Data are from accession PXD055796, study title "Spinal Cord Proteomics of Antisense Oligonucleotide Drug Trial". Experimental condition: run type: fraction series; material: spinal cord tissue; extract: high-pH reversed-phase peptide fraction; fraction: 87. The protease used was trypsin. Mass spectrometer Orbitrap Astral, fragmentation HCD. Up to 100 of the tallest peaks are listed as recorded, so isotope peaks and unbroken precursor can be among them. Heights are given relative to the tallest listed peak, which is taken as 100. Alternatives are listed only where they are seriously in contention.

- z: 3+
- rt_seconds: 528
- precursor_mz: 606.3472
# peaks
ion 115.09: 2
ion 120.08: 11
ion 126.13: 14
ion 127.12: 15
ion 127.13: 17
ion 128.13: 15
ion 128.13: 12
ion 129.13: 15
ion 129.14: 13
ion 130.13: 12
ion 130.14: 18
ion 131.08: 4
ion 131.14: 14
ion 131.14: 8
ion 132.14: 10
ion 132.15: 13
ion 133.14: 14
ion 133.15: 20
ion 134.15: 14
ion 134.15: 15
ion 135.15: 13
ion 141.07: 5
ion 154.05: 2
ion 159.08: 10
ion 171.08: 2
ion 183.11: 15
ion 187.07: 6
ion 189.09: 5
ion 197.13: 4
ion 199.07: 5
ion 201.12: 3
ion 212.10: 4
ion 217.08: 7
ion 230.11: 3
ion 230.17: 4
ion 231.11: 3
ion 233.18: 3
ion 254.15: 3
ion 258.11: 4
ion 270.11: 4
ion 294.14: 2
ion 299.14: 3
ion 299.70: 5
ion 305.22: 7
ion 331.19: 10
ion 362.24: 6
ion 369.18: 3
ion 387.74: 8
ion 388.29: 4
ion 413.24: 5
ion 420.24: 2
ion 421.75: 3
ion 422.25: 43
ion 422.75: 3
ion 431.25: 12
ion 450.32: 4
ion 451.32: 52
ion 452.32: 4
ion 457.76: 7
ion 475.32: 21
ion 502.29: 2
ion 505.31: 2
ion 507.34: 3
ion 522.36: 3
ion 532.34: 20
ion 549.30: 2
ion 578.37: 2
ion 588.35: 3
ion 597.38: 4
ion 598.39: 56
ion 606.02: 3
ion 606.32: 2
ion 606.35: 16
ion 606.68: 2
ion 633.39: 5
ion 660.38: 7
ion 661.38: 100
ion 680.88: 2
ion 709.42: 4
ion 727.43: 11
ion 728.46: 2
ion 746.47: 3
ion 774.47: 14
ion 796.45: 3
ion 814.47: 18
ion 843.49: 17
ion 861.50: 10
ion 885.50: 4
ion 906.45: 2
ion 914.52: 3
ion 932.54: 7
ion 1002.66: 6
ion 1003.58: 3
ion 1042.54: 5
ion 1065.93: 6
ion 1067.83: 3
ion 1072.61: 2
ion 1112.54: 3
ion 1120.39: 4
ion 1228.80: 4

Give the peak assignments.
661.38 [b4]; 598.39 [y2]; 451.32 [y1]; 475.32 [b2]; 532.34 [b3]; 133.15 [reporter]; 130.14 [reporter]; 814.47 [y4]; 843.49 [b6-H2O]; 127.13 [reporter]; 606.35 [p+++]; 129.13 [reporter]; 128.13 [reporter]; 127.12 [reporter]; 134.15 [reporter]; 183.11 [int. IS-H2O]; 131.14 [reporter]; 133.14 [reporter]; 774.47 [b5]; 134.15 [reporter]; 126.13 [reporter]; 132.15 [reporter]; 135.15 [reporter]; 129.14 [reporter]; 128.13 [reporter]; 130.13 [reporter]; 120.08 [immonium F]; 727.43 [y3]; 132.14 [reporter]; 861.50 [b6]; 159.08 [int. SA]; 131.14 [reporter]; 932.54 [b7]; 305.22 [whole tag]; 217.08 [int. SE]; 362.24 [b1]; 187.07 [int. GE]; 189.09 [int. SE-CO]; 299.70 [y2++]; 633.39 [a4]; 413.24 [int. LGEI]; 141.07 [int. SA-H2O]; 199.07 [int. SE-H2O]; 885.50 [y5]; 709.42 [y3-H2O]; 131.08 [int. SA-CO]; 452.32 [y1 iso1]; 212.10 [int. SAA-H2O]; 796.45 [y4-H2O]; 1003.58 [b8]; 230.11 [int. SAA]; 201.12 [int. IS]; 746.47 [a5]; 914.52 [b7-H2O]; 606.68 [p+++ iso1]

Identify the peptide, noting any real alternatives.
1. (+304.21)-GLGEISAASEFK(+304.21): very high

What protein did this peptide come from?
Neural cell adhesion molecule 1 (NCAM1, P13591), residues 593 to 604.

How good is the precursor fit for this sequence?
Calculation gives m/z 606.3482, hence an error of -1.6 ppm.

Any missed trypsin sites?
None were missed.